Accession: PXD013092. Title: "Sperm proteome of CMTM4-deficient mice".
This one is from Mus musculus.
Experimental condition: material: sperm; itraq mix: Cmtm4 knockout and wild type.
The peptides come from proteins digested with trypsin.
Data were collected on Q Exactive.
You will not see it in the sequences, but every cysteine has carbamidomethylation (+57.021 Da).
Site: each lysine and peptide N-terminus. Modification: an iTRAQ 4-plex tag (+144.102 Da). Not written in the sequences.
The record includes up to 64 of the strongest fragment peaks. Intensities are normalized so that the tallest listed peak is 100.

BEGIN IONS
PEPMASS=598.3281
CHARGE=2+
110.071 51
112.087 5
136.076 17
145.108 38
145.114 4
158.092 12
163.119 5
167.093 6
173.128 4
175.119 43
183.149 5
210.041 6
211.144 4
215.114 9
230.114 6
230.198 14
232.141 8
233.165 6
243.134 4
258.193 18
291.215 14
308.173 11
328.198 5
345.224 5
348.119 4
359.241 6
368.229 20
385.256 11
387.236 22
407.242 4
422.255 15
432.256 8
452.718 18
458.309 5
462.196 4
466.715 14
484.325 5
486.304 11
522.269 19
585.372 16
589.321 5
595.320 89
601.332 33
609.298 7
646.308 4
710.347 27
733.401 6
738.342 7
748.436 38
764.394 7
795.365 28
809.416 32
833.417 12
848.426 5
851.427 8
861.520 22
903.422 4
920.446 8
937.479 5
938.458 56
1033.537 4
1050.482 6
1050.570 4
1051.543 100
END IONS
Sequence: LEVDYSIGR (very high, 99%)
Calculated mass: 1194.6366 Da
Error: +4.2 ppm
Bond coverage: 8 of 8
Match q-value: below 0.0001
Species: Mus musculus
Peak assignments: 595.320 y5 | 938.458 y8 | 175.119 y1 | 145.108 tag ion | 601.332 b4 | 809.416 y7 | 710.347 y6 | 387.236 b2 | 258.193 b1 | 136.076 Y immonium | 230.198 a1 | 158.092 y1-NH3 | 833.417 b6-H2O | 486.304 b3 | 215.114 y2-NH3 | 432.256 y4 | 920.446 y8-H2O | 232.141 y2 | 851.427 b6 | 764.394 b5 | 359.241 a2 | 328.198 y3-NH3 | 589.321 p-H2O(2+) | 458.309 a3 | 345.224 y3 | 112.087 R-NH3 immonium